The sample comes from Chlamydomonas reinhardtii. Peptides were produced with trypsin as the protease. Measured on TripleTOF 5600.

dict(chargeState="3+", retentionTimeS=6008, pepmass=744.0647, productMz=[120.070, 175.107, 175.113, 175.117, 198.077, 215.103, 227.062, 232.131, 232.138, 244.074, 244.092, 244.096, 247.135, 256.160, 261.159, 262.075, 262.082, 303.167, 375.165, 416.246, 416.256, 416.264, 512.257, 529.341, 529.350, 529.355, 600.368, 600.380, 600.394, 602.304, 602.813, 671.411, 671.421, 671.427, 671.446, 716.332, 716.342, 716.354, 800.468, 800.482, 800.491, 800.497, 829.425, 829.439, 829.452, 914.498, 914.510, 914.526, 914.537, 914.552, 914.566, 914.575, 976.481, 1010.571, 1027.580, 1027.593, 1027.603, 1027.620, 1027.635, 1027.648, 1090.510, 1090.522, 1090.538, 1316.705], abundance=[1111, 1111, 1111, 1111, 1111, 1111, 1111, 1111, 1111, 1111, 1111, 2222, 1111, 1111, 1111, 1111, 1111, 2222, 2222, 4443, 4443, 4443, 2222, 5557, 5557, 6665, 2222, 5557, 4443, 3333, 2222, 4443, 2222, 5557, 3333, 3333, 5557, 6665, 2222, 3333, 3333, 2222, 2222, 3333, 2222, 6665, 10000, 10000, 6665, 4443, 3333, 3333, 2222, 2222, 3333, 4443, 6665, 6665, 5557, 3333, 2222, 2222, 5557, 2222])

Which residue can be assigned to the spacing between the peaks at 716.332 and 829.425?
For a gap of 113.093, the match is leucine or isoleucine (L/I), with residue mass 113.084.

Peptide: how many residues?
22 amino acid residues.

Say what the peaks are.
175.12 = y(1), 232.14 = y(2), 416.26 = y(4), 529.35 = y(5), 600.38 = y(6), 602.30 = b(7), 671.42 = y(7), 716.33 = b(8), 800.47 = y(8), 829.43 = b(9), 914.50 = y(18)²⁺, 914.51 = y(9), 976.48 = b(10), 1010.57 = y(10)-NH3, 1027.59 = y(10), 1090.51 = b(11)

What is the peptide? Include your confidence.
TPGFAGANLM(+15.99)NLLNEAAILAGR
ID confidence: 0.99

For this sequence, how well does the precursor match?
Error in ppm: +6.6 (calculated m/z 744.0598).

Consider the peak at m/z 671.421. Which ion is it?
mz=671.421; ion=y(7); description=the last 7 residues (AAILAGR), charge 1+

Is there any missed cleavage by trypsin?
None.

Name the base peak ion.
The peak at m/z 914.510 is assigned to y(9), which represents the last 9 residues (NEAAILAGR), charge 1+.